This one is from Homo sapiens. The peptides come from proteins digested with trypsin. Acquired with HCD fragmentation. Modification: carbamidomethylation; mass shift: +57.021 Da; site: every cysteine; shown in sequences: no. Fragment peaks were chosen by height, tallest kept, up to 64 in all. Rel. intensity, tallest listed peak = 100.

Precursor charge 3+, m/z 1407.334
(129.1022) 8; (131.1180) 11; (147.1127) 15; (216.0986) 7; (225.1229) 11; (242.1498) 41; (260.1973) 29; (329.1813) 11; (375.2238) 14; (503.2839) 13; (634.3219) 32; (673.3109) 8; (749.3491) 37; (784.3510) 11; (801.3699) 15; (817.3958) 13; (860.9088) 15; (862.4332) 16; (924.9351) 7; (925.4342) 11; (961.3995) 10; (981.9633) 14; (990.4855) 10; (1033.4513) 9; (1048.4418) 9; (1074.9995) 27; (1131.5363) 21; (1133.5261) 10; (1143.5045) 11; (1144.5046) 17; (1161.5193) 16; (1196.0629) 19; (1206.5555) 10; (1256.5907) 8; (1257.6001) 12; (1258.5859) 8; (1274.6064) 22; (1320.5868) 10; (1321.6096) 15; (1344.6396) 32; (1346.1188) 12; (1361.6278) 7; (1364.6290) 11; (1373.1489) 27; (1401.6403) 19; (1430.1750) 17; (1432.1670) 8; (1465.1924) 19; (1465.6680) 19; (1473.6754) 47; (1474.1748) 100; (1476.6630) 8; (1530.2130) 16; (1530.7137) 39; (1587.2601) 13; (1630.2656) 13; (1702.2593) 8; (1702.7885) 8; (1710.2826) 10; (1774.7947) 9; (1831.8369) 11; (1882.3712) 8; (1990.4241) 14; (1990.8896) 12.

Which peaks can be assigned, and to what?
y1 +K: 147.1127
y2 +I: 260.1973
y3 +D: 375.2238
y4 +Q: 503.2839
y5 +M: 634.3219
y6 +D: 749.3491
y7 +I: 862.4332
y8 +Q: 990.4855
y10 +SE: 1206.5555
y11 +N: 1320.5868
y14^2 +GKQ: 817.3958
y15^2 +S: 860.9088
y17^2 +GA: 924.9351
y18^2 +N: 981.9633
y20^2 +GE: 1074.9995
y21^2 +L: 1131.5363
y22^2 +E: 1196.0629
y25^2 +PSL: 1344.6396
y26^2 +G: 1373.1489
y27^2 +N: 1430.1750
y28^2 +S: 1473.6754
y29^2 +I: 1530.2130
y31^2 +SL: 1630.2656
y32^2 +C: 1710.2826
b2 +IQ: 242.1498
b3 +S: 329.1813
b6 +ETN: 673.3109
b7 +Q: 801.3699
b8 +C: 961.3995
b9 +S: 1048.4418
b10 +L: 1161.5193
b11 +I: 1274.6064
b12 +S: 1361.6278
y1-H2O: 129.1022
y15-H2O: 1702.7885
y16-NH3: 1774.7947
y17-NH3: 1831.8369
y26-NH3^2: 1364.6290
y28-NH3^2: 1465.1924
b2-NH3: 225.1229
b7-NH3: 784.3510
b10-H2O: 1143.5045
b10-NH3: 1144.5046
b11-H2O: 1256.5907
b11-NH3: 1257.6001
a10: 1133.5261
prec-NH3^3: 1401.6403
internal-QS: 216.0986
y17^2 M+1: 925.4342
y28^2 M+1: 1474.1748
y29^2 M+1: 1530.7137

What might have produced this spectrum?
1. IQSETNQCSLISNGPSLELGENGASGKQNSEQIDMQDIK: high